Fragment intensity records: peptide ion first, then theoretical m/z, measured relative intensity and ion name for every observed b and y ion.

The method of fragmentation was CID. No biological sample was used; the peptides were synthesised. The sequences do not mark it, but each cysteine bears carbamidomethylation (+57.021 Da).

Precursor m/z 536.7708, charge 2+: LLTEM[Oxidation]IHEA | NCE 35
227.1754,23 <b2>
328.2231,5 <b3>
356.1565,11 <y3>
423.6867,26 <y7++>
457.2657,2 <b4>
469.2405,9 <y4>
480.2288,5 <y8++>
492.2469,11 <b8++>
604.3011,4 <b5>
616.2759,11 <y5>
717.3851,5 <b6>
745.3185,12 <y6>
846.3662,100 <y7>
854.4440,4 <b7>
959.4503,4 <y8>

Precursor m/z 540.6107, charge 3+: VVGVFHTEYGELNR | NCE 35
199.1441,8 <b2>
256.1656,1 <b3>
355.2340,2 <b4>
402.2459,2 <y3>
435.2294,2 <b8++>
440.7116,9 <y7++>
502.3024,1 <b5>
516.7611,1 <b9++>
531.2885,6 <y4>
588.3100,2 <y5>
609.7931,1 <b11++>
633.2991,14 <y10++>
682.8333,3 <y11++>
711.3441,100 <y12++>
751.3734,1 <y6>
760.8782,8 <y13++>

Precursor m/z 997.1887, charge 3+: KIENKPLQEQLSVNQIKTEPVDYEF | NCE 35
371.2289,2 <b3>
458.1922,4 <y3>
476.2847,2 <b8++>
485.2718,2 <b4>
540.8060,4 <b9++>
564.2664,1 <y9++>
573.2191,2 <y4>
604.8353,9 <b10++>
613.3668,11 <b5>
661.3774,7 <b11++>
672.2875,3 <y5>
684.8377,2 <y11++>
704.8934,11 <b12++>
710.4196,6 <b6>
741.8592,4 <y12++>
754.4276,17 <b13++>
769.3403,31 <y6>
791.3934,4 <y13++>
811.4490,15 <b14++>
823.5036,6 <b7>
834.9094,6 <y14++>
875.4783,18 <b15++>
891.4514,4 <y15++>
898.3829,7 <y7>
932.0204,58 <b16++>
951.5622,12 <b8>
955.4807,9 <y16++>
1020.0020,1 <y17++>
1046.5917,6 <b18++>
1080.6047,7 <b9>
1084.0314,2 <y18++>
1111.1129,100 <b19++>
1127.5255,18 <y9>
1140.5734,3 <y19++>
1159.6394,2 <b20++>
1189.0997,7 <y20++>
1209.1736,46 <b21++>
1240.6096,8 <y10>
1253.1472,5 <y21++>
1266.6870,61 <b22++>
1310.1687,3 <y22++>
1321.7474,4 <b11>
1348.2188,47 <b23++>
1368.6682,2 <y11>
1374.6899,6 <y23++>
1408.7794,4 <b12>
1412.7400,10 <b24++>
1431.2321,5 <y24++>
1482.7111,11 <y12>
1507.8479,3 <b13>
1581.7795,3 <y13>
1668.8115,3 <y14>
1781.8956,2 <y15>

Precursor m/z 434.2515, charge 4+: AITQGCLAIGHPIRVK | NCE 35
147.1128,2 <y1>
185.1284,6 <b2>
286.1761,2 <b3>
306.7132,2 <y5++>
307.1994,4 <y8+++>
330.8784,11 <y9+++>
368.5731,7 <y10+++>
402.2823,2 <y3>
403.7534,16 <y7++>
414.2347,6 <b4>
421.9167,4 <y11+++>
440.9238,1 <y12+++>
460.2954,52 <y8++>
471.2562,1 <b5>
483.6100,4 <y13+++>
495.8140,67 <y9++>
496.9417,12 <b14+++>
515.3664,2 <y4>
517.2925,100 <y14+++>
529.9645,9 <b15+++>
552.3560,26 <y10++>
554.9872,1 <y15+++>
612.4191,2 <y5>
631.2868,12 <b6>
632.3713,4 <y11++>
660.8821,2 <y12++>
744.3709,5 <b7>
815.4080,2 <b8>

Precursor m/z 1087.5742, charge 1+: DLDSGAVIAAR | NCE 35
430.2773,2 <y4>
529.3456,1 <y5>
559.2358,2 <b6>
657.4042,1 <y7>
658.3043,5 <b7>
744.4363,100 <y8>
771.3883,2 <b8>
842.4254,2 <b9>
859.4632,5 <y9>
972.5472,58 <y10>